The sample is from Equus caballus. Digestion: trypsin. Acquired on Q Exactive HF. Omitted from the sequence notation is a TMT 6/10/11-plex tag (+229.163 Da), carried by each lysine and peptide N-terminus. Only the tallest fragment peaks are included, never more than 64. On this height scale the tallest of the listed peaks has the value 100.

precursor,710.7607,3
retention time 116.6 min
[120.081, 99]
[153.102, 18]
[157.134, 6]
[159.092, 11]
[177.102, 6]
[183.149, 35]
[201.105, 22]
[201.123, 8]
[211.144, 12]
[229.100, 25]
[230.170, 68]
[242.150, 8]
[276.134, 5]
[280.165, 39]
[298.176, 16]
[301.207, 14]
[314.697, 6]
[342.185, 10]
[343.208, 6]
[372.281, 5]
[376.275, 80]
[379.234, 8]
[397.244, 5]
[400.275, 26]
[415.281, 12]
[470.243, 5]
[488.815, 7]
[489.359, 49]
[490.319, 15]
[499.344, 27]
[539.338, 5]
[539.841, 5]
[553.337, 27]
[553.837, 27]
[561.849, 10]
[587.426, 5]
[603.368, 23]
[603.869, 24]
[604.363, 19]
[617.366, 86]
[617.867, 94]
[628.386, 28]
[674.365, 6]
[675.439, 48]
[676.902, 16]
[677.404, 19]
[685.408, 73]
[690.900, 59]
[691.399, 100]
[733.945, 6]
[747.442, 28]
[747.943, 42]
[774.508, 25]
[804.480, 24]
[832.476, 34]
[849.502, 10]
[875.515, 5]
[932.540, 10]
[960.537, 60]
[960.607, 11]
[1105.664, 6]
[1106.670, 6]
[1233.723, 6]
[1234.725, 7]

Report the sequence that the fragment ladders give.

Precursor m/z 710.7607, charge 3+, neutral mass 2129.260 Da.

y ions, from the C-terminus, starting at water plus a proton (19.018):
y1 376.275: +357.257 = K(+229.16)
y2 489.359: +113.084 = L/I
y3 675.439: +186.080 = W
y4 774.508: +99.069 = V
y ion 960.607: +186.099 = possibly W, or S + V
Going from the last y ion to the whole peptide (MH+): 1169.66 = a stretch of undetermined residues

b ions read from the N-terminal end; the starting point is a proton (1.007):
b1 301.207: +300.200 = A with the terminal +229.16
b2 400.275: +99.068 = V
b3 499.344: +99.069 = V
b4 628.386: +129.042 = E
b5 685.408: +57.022 = G
b6 832.476: +147.068 = F
b7 960.537: +128.061 = Q

Given the precursor mass, the b ion at 960.537 and the y ion at 960.607 break bonds that are 210.13 apart: possibly L/I + P

Result: AVVEGFQ[210.13 Da][186.099 Da]VWLK, incomplete where a mass is shown. L stands for leucine or isoleucine, which have the same mass.

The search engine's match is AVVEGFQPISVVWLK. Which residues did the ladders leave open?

PI weighs 210.137, for the gap of 210.13.
SV weighs 186.100, for the gap of 186.099.
The peptide's calculated mass is 2129.265 Da.

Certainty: firm, 99%
Peak annotations:
ion	m/z
F immonium	120.081
W immonium	159.092
tag ion	230.170
internal PIS-H2O	280.165
internal PIS	298.176
b1	301.207
a2	372.281
y1	376.275
internal PISV	397.244
b2	400.275
y2	489.359
b3	499.344
b4	628.386
y3	675.439
b5	685.408
y4	774.508
b6	832.476
a7	932.540
b7	960.537
y6	960.607
Further peaks fit a co-eluting peptide: KIEFEQFLPMLQAISNNK, 4+, precursor 710.16. Ions: y2 490.319, y3 604.363, y5 804.480, y6 875.515, b5 1105.664, b6 1233.723